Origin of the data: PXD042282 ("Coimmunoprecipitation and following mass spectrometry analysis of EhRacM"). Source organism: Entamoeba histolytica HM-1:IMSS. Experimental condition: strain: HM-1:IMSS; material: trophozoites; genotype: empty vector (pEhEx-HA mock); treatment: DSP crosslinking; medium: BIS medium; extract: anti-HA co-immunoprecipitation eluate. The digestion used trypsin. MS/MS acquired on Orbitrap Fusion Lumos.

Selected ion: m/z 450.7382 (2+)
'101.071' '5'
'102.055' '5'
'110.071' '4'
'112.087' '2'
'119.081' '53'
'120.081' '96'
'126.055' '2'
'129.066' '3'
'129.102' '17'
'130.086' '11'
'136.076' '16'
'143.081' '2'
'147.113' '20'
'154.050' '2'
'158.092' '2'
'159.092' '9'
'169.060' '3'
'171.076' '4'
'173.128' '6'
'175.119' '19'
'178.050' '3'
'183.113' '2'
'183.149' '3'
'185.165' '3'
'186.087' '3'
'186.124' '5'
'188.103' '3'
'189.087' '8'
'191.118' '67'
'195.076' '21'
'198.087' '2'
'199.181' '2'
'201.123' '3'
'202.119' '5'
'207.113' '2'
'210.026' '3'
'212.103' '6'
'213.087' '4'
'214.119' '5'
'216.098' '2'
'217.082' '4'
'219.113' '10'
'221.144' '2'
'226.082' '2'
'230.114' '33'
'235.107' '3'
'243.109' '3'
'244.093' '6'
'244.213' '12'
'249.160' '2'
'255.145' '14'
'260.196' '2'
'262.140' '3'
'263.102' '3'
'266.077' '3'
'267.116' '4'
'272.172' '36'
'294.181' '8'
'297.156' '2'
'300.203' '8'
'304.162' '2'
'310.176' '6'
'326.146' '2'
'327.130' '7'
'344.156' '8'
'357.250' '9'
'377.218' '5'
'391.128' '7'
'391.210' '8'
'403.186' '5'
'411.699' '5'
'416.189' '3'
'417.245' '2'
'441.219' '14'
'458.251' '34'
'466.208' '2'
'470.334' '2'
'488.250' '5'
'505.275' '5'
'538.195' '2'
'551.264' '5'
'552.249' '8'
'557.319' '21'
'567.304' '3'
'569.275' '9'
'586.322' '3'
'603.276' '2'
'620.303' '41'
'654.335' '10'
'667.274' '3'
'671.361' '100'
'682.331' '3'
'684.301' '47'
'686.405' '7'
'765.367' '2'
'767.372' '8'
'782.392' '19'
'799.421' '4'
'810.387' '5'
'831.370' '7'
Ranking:
1. TQNVWPR | 0.99
Elemental formula: C40H61N13O11 | Calculated monoisotopic mass: 899.4613 Da | Precursor error: +0.6 ppm | Share of listed intensity explained: 33% | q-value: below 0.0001 | Protein: WH2 domain-containing protein (EHI_007000, C4M0H3) | Protein positions: 212-218 | Organism: Entamoeba histolytica | Precursor neutral mass: 899.462 Da | Residues the ladder does not order: none
Peak identities: 101.071 -> imm Q, 112.087 -> imm R-NH3, 158.092 -> y1-NH3, 159.092 -> imm W, 175.119 -> y1, 202.119 -> a2, 212.103 -> b2-H2O, 213.087 -> b2-NH3, 230.114 -> b2, 255.145 -> y2-NH3, 272.172 -> y2, 326.146 -> b3-H2O, 327.130 -> b3-NH3, 344.156 -> b3, 458.251 -> y3, 557.319 -> y4, 654.335 -> y5-NH3, 671.361 -> y5, 782.392 -> y6-NH3, 799.421 -> y6
Another precursor seems to contribute: AFDQM[+15.9949]FK, charge 2, m/z 451.71; its peaks: 147.113 -> y1, 219.113 -> b2, 294.181 -> y2, 441.219 -> y3, 569.275 -> y4, 684.301 -> y5, 831.370 -> y6